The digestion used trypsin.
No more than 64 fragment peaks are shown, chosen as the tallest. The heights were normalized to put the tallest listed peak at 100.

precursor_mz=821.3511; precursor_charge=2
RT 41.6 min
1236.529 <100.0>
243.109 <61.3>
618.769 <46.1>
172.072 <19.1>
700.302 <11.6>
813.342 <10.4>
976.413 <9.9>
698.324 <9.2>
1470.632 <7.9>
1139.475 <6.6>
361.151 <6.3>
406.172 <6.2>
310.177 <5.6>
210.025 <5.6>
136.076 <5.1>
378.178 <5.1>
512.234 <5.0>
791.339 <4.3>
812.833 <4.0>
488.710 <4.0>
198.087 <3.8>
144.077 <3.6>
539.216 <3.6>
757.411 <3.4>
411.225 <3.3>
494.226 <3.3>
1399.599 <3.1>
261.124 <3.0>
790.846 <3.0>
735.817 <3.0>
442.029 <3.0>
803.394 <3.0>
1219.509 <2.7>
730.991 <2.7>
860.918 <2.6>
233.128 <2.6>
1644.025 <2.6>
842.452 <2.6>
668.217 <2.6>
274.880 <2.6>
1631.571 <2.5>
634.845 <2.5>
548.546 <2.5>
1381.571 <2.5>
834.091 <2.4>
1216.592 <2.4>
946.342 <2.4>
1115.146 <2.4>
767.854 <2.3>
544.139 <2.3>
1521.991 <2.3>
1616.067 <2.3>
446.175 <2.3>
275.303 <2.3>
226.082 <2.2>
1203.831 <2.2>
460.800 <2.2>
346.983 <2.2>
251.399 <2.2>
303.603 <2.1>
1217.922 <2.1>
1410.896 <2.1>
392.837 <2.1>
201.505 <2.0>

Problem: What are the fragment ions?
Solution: 698.324: y5, 813.342: y6, 976.413: y7, 488.710: y7++, 1139.475: y8, 1236.529: y9, 618.769: y9++, 1399.599: y10, 700.302: y10++, 1470.632: y11, 735.817: y11++, 172.072: b1, 243.109: b2, 406.172: b3, 1219.509: y9-NH3, 1381.571: y10-H2O, 226.082: b2-NH3, 144.077: a1, 378.178: a3, 812.833: parent-NH3++, 233.128: int(YP-CO), 261.124: int(YP), 539.216: int(PYYD), 136.076: immonium Y

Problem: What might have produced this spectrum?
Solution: [Carbamyl]-QAYPYYDQHEER - 0.90

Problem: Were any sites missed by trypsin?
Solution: The peptide contains none.